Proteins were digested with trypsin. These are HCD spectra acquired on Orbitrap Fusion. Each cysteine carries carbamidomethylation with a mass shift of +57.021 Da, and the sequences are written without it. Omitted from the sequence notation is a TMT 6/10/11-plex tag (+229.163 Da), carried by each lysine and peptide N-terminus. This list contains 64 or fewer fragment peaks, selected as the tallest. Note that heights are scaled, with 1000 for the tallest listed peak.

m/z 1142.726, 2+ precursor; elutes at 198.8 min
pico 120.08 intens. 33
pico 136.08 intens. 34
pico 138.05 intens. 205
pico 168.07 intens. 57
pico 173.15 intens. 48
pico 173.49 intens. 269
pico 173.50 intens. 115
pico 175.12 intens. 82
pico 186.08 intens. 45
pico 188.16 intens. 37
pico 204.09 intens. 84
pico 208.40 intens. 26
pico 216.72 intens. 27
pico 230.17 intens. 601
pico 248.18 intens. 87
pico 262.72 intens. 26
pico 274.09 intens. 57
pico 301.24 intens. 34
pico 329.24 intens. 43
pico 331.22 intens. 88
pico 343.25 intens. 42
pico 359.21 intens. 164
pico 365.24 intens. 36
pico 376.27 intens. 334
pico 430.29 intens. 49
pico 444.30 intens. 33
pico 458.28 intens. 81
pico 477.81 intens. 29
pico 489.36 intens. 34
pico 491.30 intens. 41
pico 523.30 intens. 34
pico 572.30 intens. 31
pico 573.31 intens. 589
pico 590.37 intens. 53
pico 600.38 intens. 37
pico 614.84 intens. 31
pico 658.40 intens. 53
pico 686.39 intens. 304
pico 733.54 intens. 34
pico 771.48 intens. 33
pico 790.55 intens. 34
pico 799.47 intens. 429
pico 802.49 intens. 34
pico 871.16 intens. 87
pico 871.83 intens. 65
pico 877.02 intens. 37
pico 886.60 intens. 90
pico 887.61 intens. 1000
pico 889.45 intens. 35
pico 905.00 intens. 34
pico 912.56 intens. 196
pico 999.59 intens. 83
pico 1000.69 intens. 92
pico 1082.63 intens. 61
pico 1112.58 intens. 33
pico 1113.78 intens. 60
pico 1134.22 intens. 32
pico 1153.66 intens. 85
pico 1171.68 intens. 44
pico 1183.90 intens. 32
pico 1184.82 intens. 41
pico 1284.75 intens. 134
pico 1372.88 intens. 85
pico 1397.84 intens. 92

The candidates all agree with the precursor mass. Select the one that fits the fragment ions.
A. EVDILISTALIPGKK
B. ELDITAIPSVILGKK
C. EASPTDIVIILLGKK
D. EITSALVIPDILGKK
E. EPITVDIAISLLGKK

EVDILISTALIPGKK, choice A.

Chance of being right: 0.99
Assigned peaks:
  230.17 tag ion
  331.22 a(1)
  359.21 b(1)
  376.27 y(1)
  430.29 a(2)
  458.28 b(2)
  573.31 b(3)
  686.39 b(4)
  733.54 y(2)
  771.48 a(5)
  790.55 y(3)
  799.47 b(5)
  887.61 y(4)
  912.56 b(6)
  999.59 b(7)
  1000.69 y(5)
  1082.63 b(8)-H2O
  1113.78 y(6)
  1153.66 b(9)-H2O
  1171.68 b(9)
  1184.82 y(7)
  1284.75 b(10)
  1372.88 y(9)
  1397.84 b(11)